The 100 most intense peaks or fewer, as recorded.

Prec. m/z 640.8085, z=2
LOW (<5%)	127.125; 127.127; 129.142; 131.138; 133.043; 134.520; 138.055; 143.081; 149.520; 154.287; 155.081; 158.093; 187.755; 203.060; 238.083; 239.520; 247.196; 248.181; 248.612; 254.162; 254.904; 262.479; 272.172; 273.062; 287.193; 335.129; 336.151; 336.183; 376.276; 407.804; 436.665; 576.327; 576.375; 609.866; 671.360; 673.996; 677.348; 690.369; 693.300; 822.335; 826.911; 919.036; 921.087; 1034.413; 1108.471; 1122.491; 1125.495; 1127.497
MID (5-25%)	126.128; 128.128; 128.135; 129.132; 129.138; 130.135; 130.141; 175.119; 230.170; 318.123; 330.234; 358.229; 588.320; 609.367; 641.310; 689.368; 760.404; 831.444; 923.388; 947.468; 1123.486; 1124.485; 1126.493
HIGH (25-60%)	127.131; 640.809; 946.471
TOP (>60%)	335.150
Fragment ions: y1 (175.12) | y2 (335.15) | y6 (693.30) | y7 (822.34) | y8 (923.39) | b1 (358.23) | b3 (588.32) | b4 (689.37) | b5 (760.40) | b6 (831.44) | b7 (946.47) | y1-NH3 (158.09) | y2-NH3 (318.12) | b4-H2O (671.36) | a1 (330.23) | p²⁺ (640.81) | int(AA) (143.08) | imm(C(cam)) (133.04) | whole tag (230.17) | tag reporter (126.13) | tag reporter (127.13) | tag reporter (127.13) | tag reporter (127.13) | tag reporter (128.13) | tag reporter (128.14) | tag reporter (129.13) | tag reporter (129.14) | tag reporter (129.14) | tag reporter (130.14) | tag reporter (130.14) | tag reporter (131.14) | y2 isotope (336.15) | p²⁺ isotope (641.31) | b4 isotope (690.37) | b7 isotope (947.47)
Likeliest peptide: [TMT6plex]-QTETAADC[Carbamidomethyl]R (99%)
Chemical formula: C47[13C]4H86N15[15N]O20S; Calculated mass: 1279.6030 Da; Precursor mass error: -0.4 ppm; Matched intensity: 78%; Bond coverage: 8 of 8; From protein: Zinc finger protein 217 (ZNF217, O75362); Protein's organism: Homo sapiens

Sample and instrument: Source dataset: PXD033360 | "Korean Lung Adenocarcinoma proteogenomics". Species: Homo sapiens. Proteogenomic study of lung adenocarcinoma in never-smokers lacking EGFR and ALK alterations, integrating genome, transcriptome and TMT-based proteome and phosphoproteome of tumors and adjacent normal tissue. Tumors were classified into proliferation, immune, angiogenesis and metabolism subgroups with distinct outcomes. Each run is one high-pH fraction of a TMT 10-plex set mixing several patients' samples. Experimental condition: material: lung tissue; clinical group: never-smoker lung adenocarcinoma without EGFR or ALK alteration; extract: tryptic peptides, high-pH reversed-phase fraction, global proteome; fraction: 1. Protein cleavage by trypsin. Which instrument and fragmentation? Q Exactive and HCD.